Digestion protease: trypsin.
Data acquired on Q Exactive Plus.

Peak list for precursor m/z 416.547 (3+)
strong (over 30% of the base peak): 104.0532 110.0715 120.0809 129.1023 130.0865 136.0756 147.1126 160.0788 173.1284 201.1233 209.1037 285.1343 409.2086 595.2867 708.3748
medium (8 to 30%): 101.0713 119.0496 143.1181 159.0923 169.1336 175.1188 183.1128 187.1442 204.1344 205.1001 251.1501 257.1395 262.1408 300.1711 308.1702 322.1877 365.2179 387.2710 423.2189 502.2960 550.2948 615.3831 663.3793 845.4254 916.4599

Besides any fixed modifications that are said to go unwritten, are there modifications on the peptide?
Nope.

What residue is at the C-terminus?
The residue is lysine (K).

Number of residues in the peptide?
Length: 10 residues.

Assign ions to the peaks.
immonium M 104.0532
immonium H 110.0715
immonium F 120.0809
y1-H2O 129.1023
y1-NH3 130.0865
y1 147.1126
immonium W 159.0923
internal TV-CO 173.1284
internal TV-H2O 183.1128
internal TV 201.1233
a2 205.1001
internal AH 209.1037
internal HL 251.1501
y2 262.1408
internal LW 300.1711
internal VAH 308.1702
internal AHL 322.1877
y3 409.2086
y6^2 423.2189
y4 595.2867
y5 708.3748
y6 845.4254
y7 916.4599

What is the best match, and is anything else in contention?
MTVAHLWFDK 99%

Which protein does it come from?
Calsequestrin (JEQ12_001064, A0A836AJ37), residues 1417 to 1426; the same sequence is also encoded elsewhere (other genes: 1).

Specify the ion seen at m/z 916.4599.
m/z 916.4599 corresponds to y7, i.e. the last 7 residues (AHLWFDK), charge 1+.